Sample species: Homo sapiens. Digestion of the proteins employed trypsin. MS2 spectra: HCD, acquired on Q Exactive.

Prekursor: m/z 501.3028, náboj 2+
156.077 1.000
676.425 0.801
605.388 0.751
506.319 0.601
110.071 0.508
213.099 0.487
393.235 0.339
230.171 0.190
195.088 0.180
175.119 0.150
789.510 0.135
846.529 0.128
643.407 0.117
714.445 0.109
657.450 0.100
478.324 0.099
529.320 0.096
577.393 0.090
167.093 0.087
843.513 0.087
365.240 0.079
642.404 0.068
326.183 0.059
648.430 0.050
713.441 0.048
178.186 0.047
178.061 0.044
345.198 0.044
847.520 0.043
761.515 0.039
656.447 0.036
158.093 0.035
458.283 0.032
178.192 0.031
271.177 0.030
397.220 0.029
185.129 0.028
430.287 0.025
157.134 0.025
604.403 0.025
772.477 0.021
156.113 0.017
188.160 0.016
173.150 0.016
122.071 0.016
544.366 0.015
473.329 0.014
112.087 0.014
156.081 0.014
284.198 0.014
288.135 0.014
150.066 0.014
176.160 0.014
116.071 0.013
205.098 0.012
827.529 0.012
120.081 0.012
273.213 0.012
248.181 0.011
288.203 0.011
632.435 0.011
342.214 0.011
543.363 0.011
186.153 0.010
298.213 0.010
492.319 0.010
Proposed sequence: (+229.16)-YLVALGH [98%]
Modifications: a TMT 6/10/11-plex tag on the N-terminus | Formula: C45[13C]4H77N10[15N]O11 | Monoisotopic mass: 1000.5909 Da | Mass error: +0.2 ppm | Explained intensity: 78% | Organism: Homo sapiens | Observed mass: 1000.591 Da
Assigned peaks: 110.071: imm(H), 156.077: y1, 157.134: int AL-CO, 185.129: int AL, 195.088: y2-H2O, 213.099: y2, 230.171: tag ion, 284.198: int LVA, 326.183: y3, 365.240: a1, 393.235: b1, 397.220: y4, 478.324: a2, 506.319: b2, 577.393: a3, 605.388: b3, 648.430: a4, 676.425: b4, 761.515: a5, 789.510: b5, 846.529: b6